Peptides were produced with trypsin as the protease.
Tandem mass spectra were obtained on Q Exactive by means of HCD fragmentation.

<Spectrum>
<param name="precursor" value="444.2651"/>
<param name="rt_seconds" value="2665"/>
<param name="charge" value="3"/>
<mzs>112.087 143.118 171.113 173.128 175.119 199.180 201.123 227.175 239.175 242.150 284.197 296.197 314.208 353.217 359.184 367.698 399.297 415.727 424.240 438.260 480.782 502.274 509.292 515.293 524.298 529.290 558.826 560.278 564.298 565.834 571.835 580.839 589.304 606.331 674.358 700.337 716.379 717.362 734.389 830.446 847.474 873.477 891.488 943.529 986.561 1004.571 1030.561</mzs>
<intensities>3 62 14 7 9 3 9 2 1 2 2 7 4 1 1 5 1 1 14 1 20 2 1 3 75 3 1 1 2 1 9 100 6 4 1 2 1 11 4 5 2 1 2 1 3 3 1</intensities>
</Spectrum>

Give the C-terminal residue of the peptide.
That is arginine (R).

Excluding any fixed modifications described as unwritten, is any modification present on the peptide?
The answer is no.

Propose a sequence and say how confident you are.
GILSLIQSSTRR - confident, 99%

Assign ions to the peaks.
y10^2+	580.839
y9^2+	524.298
a2	143.118
y8^2+	480.782
y7^2+	424.240
b2	171.113
y6-NH3	717.362
y1	175.119
y10-H2O^2+	571.835
internal LS	201.123
internal LS-CO	173.128
internal ILS-H2O	296.197
y5-NH3	589.304
y7-NH3	830.446
y6^2+	367.698
y6	734.389
internal ILS	314.208
y5	606.331
y9-H2O^2+	515.293
internal IL-CO	199.180
Imm-R-NH3	112.087
y7	847.474
b3	284.197
y4-NH3	502.274
internal IL	227.175
internal IQ	242.150
y9-NH3	1030.561
y8-NH3	943.529
b4-H2O	353.217
y6-NH3^2+	359.184
y6-H2O	716.379
precursor-H2O^3+	438.260
y7-NH3^2+	415.727

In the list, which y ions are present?
y1, y5, y6, y7, y8, y9 and y10.

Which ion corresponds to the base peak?
m/z 580.839, ion y10^2+, the last 10 residues (LSLIQSSTRR), charge 2+.

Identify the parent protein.
Mitochondrial fission factor (MFF, Q9GZY8), residues 226 to 237.